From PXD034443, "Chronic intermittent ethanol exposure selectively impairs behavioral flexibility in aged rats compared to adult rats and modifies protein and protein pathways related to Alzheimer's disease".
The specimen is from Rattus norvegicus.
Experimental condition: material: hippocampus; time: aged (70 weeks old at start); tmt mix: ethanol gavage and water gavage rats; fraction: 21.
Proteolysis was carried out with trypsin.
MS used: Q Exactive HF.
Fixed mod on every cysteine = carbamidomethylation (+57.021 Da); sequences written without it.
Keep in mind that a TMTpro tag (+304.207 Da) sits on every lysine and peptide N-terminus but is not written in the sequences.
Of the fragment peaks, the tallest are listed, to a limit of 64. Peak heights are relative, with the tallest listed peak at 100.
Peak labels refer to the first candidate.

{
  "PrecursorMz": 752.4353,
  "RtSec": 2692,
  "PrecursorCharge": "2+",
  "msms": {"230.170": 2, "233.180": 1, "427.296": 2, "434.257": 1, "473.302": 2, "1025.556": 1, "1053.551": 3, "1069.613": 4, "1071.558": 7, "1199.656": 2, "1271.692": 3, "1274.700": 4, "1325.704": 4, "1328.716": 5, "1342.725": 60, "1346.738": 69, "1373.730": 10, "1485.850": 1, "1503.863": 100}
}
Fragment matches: nothing assigned
Putative peptide: unassigned
Measured neutral mass: 1502.856 Da